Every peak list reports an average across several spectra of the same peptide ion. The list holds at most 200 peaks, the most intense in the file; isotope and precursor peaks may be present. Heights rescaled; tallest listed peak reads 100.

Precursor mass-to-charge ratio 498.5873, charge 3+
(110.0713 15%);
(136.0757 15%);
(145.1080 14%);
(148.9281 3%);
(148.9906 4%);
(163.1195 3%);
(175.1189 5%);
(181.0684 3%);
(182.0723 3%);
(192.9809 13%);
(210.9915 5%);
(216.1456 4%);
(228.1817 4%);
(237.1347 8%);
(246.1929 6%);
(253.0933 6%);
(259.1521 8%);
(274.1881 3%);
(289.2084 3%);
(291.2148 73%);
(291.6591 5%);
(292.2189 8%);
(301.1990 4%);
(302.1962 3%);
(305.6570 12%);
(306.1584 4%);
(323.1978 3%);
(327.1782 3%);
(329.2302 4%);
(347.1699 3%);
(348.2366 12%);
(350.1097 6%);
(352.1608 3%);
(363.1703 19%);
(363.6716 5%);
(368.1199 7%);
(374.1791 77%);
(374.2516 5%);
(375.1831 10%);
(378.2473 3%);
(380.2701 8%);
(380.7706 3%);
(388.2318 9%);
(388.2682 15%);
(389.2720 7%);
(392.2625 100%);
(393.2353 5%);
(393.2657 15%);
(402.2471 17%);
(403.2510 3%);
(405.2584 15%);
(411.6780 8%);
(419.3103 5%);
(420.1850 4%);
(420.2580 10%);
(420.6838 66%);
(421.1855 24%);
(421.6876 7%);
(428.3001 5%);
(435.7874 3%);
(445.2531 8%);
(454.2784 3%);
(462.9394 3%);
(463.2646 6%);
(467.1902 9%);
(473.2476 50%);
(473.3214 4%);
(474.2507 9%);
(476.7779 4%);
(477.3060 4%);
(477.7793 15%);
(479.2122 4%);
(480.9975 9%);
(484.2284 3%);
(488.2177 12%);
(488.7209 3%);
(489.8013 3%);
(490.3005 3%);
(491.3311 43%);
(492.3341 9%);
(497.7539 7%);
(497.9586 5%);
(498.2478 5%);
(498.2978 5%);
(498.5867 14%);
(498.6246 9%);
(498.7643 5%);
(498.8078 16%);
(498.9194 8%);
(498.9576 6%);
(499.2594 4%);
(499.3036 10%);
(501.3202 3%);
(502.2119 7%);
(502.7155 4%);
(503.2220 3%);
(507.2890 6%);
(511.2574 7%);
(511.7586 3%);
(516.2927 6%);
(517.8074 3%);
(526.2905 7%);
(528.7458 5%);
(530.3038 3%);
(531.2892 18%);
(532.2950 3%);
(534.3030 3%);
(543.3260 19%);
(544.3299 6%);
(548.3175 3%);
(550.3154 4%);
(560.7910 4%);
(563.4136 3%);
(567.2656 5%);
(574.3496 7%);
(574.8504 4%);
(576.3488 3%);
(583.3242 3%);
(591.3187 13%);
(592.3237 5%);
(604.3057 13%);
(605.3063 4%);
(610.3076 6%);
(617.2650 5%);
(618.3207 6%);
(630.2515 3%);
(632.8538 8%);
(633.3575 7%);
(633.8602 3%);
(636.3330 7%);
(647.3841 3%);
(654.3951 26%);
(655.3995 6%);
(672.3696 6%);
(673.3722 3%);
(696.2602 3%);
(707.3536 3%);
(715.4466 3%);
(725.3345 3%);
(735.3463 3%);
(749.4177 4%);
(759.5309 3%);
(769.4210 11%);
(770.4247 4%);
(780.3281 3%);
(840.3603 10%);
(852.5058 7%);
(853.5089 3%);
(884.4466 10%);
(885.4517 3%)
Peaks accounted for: 110.0713 -> immonium H, 136.0757 -> immonium Y, 145.1080 -> tag ion, 237.1347 -> internal-VH, 253.0933 -> internal-HD, 259.1521 -> b1, 274.1881 -> y1-NH3, 291.2148 -> y1, 292.2189 -> y1 isotope, 305.6570 -> b4++, 306.1584 -> b4++ isotope, 352.1608 -> internal-DVH, 363.1703 -> b5++, 363.6716 -> b5++ isotope, 368.1199 -> internal-HDD, 374.1791 -> b2, 374.2516 -> y2-H2O, 375.1831 -> b2 isotope, 392.2625 -> y2, 393.2657 -> y2 isotope, 411.6780 -> b6-H2O++, 420.6838 -> b6++, 421.1855 -> b6++ isotope, 421.6876 -> b6++ 2nd isotope, 445.2531 -> a3, 467.1902 -> internal-DVHD, 473.2476 -> b3, 473.3214 -> y3-H2O, 474.2507 -> b3 isotope, 479.2122 -> internal-DYVT, 491.3311 -> y3, 492.3341 -> y3 isotope, 498.5867 -> precursor+++, 502.2119 -> b7++, 502.7155 -> b7++ isotope, 503.2220 -> b7++ 2nd isotope, 511.2574 -> y7++, 511.7586 -> y7++ isotope, 560.7910 -> y8++, 610.3076 -> b4, 654.3951 -> y4, 655.3995 -> y4 isotope, 725.3345 -> b5, 769.4210 -> y5, 770.4247 -> y5 isotope, 840.3603 -> b6, 884.4466 -> y6, 885.4517 -> y6 isotope
What it could be:
- (+144.10)-NDVHDDYVTK(+144.10): high
Modified residues: an iTRAQ 4-plex tag on the N-terminus and an iTRAQ 4-plex tag on K10; Molecular formula: C59[13C]6H100N16[15N]2O22; Calculated mass: 1492.7402 Da; Bond coverage: 9 of 9; Order not fixed by the main ion series: none

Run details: The origin of the sample is Plasmodium falciparum. Acquired with HCD fragmentation.